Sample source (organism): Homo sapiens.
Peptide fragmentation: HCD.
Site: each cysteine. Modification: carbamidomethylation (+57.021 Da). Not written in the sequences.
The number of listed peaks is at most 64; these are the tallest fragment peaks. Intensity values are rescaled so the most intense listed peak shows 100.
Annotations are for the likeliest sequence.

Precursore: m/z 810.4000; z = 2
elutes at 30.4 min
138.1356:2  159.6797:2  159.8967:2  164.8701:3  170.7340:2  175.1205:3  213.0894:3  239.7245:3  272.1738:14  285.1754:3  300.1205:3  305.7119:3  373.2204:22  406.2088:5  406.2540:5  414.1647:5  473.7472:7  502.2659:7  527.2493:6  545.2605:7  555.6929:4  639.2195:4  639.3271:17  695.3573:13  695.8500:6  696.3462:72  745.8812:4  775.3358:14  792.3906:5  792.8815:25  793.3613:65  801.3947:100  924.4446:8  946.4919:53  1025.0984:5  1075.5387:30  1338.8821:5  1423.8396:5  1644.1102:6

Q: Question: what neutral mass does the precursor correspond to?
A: Take the m/z, subtract 1.00728, multiply what remains by 2, and you get 1618.785 Da.

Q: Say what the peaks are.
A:
precursor-H2O 2+ 801.3947
y(6) 696.3462
b(7)-H2O 793.3613
y(8) 946.4919
y(9) 1075.5387
y(3) 373.2204
y(5) 639.3271
y(2) 272.1738
y(12) 2+ 695.3573
b(8) 924.4446
y(4) 502.2659
y(8) 2+ 473.7472
b(5) 545.2605
b(5)-H2O 527.2493
b(4)-H2O 414.1647
y(13) 2+ 745.8812
y(1) 175.1205
b(2)-H2O 213.0894
b(3)-H2O 300.1205

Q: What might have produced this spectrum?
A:
* ETSNLEHLGHETPR [very strong]

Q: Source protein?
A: N-acetylglucosamine-1-phosphotransferase subunit gamma (GNPTG, Q9UJJ9), residues 275 to 288.

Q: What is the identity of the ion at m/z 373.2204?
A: m/z 373.2204, ion y(3), the last 3 residues (TPR), charge 1+.